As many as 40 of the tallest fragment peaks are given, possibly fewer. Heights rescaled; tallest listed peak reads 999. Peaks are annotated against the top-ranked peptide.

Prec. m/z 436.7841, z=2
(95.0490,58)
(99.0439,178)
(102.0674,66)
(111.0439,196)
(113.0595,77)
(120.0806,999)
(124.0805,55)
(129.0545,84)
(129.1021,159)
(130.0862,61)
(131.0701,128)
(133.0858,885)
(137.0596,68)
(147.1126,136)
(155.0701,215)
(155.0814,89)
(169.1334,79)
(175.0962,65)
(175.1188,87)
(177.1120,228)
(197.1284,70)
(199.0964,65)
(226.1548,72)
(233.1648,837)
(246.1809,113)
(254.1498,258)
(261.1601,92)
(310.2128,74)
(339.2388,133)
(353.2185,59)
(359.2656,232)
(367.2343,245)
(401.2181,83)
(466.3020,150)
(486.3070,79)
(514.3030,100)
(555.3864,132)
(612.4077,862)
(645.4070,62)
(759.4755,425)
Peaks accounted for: y1 at 147.1126, y2 at 246.1809, y3 at 359.2656, y5 at 555.3864, y6 at 612.4077, y7 at 759.4755, b2 at 261.1601, b5 at 514.3030, y1-H2O at 129.1021, y1-NH3 at 130.0862, a2 at 233.1648, a5 at 486.3070, int(GP) at 155.0814, int(PV-CO) at 169.1334, int(PV) at 197.1284, int(GPV) at 254.1498, int(PVL) at 310.2128, int(GPVL) at 367.2343, int(FGPV) at 401.2181, imm F at 120.0806
First choice: LFGPVLVK
Match confidence: 0.99
Calculated monoisotopic mass: 871.5531 Da
Precursor mass error: +0.6 ppm
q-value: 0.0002
Protein match: Probable prefoldin subunit 6 (Pfdn6, Q9VW56)
Location: 62-69
Order not shown by the fragments: P4-V5

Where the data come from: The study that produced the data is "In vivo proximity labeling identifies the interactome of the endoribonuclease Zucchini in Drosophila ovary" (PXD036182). The sample was taken from Drosophila melanogaster. Recorded for this sample: material: ovary; extract: streptavidin-enriched biotinylated peptides. The enzyme used for digestion was trypsin. The spectra come from Orbitrap Eclipse, and fragmentation was by HCD.